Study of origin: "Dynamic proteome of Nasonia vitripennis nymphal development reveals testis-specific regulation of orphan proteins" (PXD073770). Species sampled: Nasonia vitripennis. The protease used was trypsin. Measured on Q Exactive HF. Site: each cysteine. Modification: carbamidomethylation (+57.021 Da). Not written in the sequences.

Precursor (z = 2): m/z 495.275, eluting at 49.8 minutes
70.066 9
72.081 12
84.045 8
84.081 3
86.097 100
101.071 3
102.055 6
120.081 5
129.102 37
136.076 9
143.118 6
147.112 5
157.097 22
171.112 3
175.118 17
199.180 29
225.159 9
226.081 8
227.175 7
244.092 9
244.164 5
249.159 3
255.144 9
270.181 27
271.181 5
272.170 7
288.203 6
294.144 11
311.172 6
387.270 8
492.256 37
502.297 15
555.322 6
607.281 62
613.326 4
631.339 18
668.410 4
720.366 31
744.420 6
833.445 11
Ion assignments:
175.12,y1 +R
272.17,y2 +P
492.26,y4 +GY
607.28,y5 +D
720.37,y6 +I
833.45,y7 +L
157.10,b2 +GV
270.18,b3 +L
255.14,y2-17
129.10,a2
199.18,int LI-28
227.18,int LI
70.07,imm P
72.08,imm V
86.10,imm L/I
136.08,imm Y
Leading candidate: GVLIDGYPR [99%]
PTMs: none
Formula: C45H72N12O13
Theoretical neutral mass: 988.5342 Da
Explained intensity: 72%
Backbone bonds with an ion: 6 of 8
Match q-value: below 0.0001
Source protein: Uncharacterized protein (A0A7M7QNT7)
Position in protein: 85-93
Protein's organism: Nasonia vitripennis
Further peaks fit a co-eluting peptide: ENIEDVIR (2+, m/z 494.26): b2 244.09, y2 288.20, y3 387.27, y4 502.30, y5 631.34, y6 744.42